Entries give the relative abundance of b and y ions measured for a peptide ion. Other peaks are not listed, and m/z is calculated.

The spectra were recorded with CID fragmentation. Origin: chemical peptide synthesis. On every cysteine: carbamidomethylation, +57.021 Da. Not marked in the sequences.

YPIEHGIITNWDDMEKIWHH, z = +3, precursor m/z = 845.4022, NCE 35
261.123 24 b(2)
293.136 36 y(2)
296.653 12 y(4)^2+
360.701 12 y(5)^2+
374.207 24 b(3)
425.222 12 y(6)^2+
462.253 12 b(8)^2+
479.215 96 y(3)
490.742 48 y(7)^2+
503.250 84 b(4)
512.777 108 b(9)^2+
548.256 96 y(8)^2+
569.798 36 b(10)^2+
592.299 120 y(4)
605.769 60 y(9)^2+
640.309 96 b(5)
662.838 48 b(11)^2+
697.330 72 b(6)
698.809 48 y(10)^2+
720.394 156 y(5)
755.830 96 y(11)^2+
777.865 144 b(13)^2+
806.354 217 y(12)^2+
810.414 169 b(7)
849.437 12 y(6)
862.896 96 y(13)^2+
907.906 156 b(15)^2+
919.438 96 y(14)^2+
923.499 132 b(8)
947.949 397 y(15)^2+
971.954 48 b(16)^2+
980.477 84 y(7)
1016.478 481 y(16)^2+
1024.546 60 b(9)
1028.496 217 b(17)^2+
1081.000 301 y(17)^2+
1095.504 120 y(8)
1121.536 241 b(18)^2+
1137.542 229 y(18)^2+
1138.589 289 b(10)
1186.068 48 y(19)^2+
1190.065 999 b(19)^2+
1210.531 60 y(9)
1324.668 36 b(11)
1396.610 12 y(10)
1439.695 72 b(12)
1554.722 36 b(13)
1611.701 12 y(12)

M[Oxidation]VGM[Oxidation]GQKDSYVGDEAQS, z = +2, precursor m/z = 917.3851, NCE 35
434.188 70 y(4)
483.705 20 b(9)^2+
508.189 20 b(5)
549.215 20 y(5)
565.236 70 b(10)^2+
599.765 70 y(11)^2+
606.237 80 y(6)
614.770 30 b(11)^2+
636.248 120 b(6)
692.305 30 y(13)^2+
700.795 40 b(13)^2+
705.305 300 y(7)
765.822 320 y(14)^2+
794.333 300 y(15)^2+
800.835 250 b(15)^2+
864.864 779 b(16)^2+
868.368 260 y(8)
879.370 110 b(8)
955.400 100 y(9)
966.402 200 b(9)
1129.465 370 b(10)
1198.522 20 y(11)
1228.534 999 b(11)
1326.581 10 y(12)
1383.602 130 y(13)
1400.582 100 b(13)
1529.625 180 b(14)
1530.638 170 y(14)
1587.659 20 y(15)
1600.662 120 b(15)

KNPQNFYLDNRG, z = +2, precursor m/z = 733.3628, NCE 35
232.140 10 y(2)
243.145 50 b(2)
340.198 30 b(3)
346.183 509 y(3)
461.210 100 y(4)
468.257 20 b(4)
563.767 30 y(9)^2+
574.294 120 y(5)
582.299 20 b(5)
612.294 519 y(10)^2+
669.315 480 y(11)^2+
695.847 70 b(11)^2+
737.358 70 y(6)
884.426 180 y(7)
892.431 30 b(7)
998.469 230 y(8)
1005.515 40 b(8)
1120.542 480 b(9)
1126.528 40 y(9)
1223.580 999 y(10)
1337.623 120 y(11)

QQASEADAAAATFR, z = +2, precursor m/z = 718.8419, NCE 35
322.187 230 y(2)
423.235 615 y(3)
494.272 768 y(4)
565.309 845 y(5)
590.783 77 y(12)^2+
636.346 615 y(6)
707.383 461 y(7)
822.410 768 y(8)
872.374 77 b(9)
893.448 999 y(9)
943.412 77 b(10)
1014.449 77 b(11)
1022.490 230 y(10)
1109.522 384 y(11)
1180.559 384 y(12)

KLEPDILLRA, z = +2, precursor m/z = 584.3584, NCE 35
242.186 117 b(2)
246.156 21 y(2)
359.240 42 y(3)
371.229 191 b(3)
399.248 106 y(7)^2+
405.242 21 b(7)^2+
463.769 32 y(8)^2+
468.282 11 b(4)
472.324 85 y(4)
520.311 85 y(9)^2+
539.835 74 b(9)^2+
696.393 42 b(6)
700.435 42 y(6)
797.488 999 y(7)
809.477 32 b(7)
922.561 21 b(8)
926.531 425 y(8)
1039.615 393 y(9)

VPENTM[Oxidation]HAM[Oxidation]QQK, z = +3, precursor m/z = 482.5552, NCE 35
413.182 26 b(7)^2+
560.747 105 y(9)^2+
621.302 26 y(5)
625.269 210 y(10)^2+
650.276 26 b(11)^2+
673.795 999 y(11)^2+

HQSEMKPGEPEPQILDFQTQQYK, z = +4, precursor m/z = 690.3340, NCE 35
310.176 70 y(2)
342.155 20 b(9)^3+
371.171 20 b(6)^2+
398.203 20 y(6)^2+
438.235 60 y(3)
471.738 100 y(7)^2+
492.558 110 b(13)^3+
512.729 60 b(9)^2+
529.251 70 y(8)^2+
530.252 440 b(14)^3+
561.256 10 b(10)^2+
566.293 120 y(4)
567.947 290 b(15)^3+
585.793 60 y(9)^2+
606.289 100 b(16)^3+
613.240 40 b(5)
625.777 240 b(11)^2+
642.335 50 y(10)^2+
655.312 110 b(17)^3+
667.341 250 y(5)
674.304 40 b(12)^2+
697.998 20 b(18)^3+
716.032 10 y(18)^3+
731.681 280 b(19)^3+
738.333 679 b(13)^2+
741.335 20 b(6)
754.891 20 y(12)^2+
759.712 10 y(19)^3+
774.367 50 b(20)^3+
795.400 999 y(6)
802.726 20 y(20)^3+
817.053 210 b(21)^3+
851.417 290 b(15)^2+
871.408 130 b(22)^3+
908.930 599 b(16)^2+
942.468 110 y(7)
982.465 100 b(17)^2+
1024.452 10 b(9)
1046.494 90 b(18)^2+
1057.495 200 y(8)
1097.018 20 b(19)^2+
1170.579 30 y(9)

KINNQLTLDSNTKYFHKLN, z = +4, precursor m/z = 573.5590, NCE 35
242.186 13 b(2)
299.669 104 b(5)^2+
317.180 13 y(7)^3+
356.229 91 b(3)
374.240 26 y(3)
406.735 298 b(7)^2+
411.219 52 y(6)^2+
417.888 78 y(10)^3+
456.230 65 y(11)^3+
463.277 26 b(8)^2+
470.272 39 b(4)
490.935 13 b(13)^3+
493.925 272 y(12)^3+
511.299 78 y(4)
520.790 26 b(9)^2+
525.790 26 y(8)^2+
527.607 311 y(13)^3+
545.290 13 b(14)^3+
565.302 700 y(14)^3+
582.812 65 y(9)^2+
598.331 376 b(5)
626.328 208 y(10)^2+
639.999 39 b(16)^3+
646.002 13 y(16)^3+
658.367 26 y(5)
671.852 26 b(12)^2+
682.697 39 b(17)^3+
683.841 597 y(11)^2+
711.415 208 b(6)
720.392 104 b(18)^3+
721.711 104 y(18)^3+
735.899 117 b(13)^2+
740.383 649 y(12)^2+
790.907 999 y(13)^2+
812.462 130 b(7)
817.431 52 b(14)^2+
821.430 39 y(6)
847.449 104 y(14)^2+
925.547 13 b(8)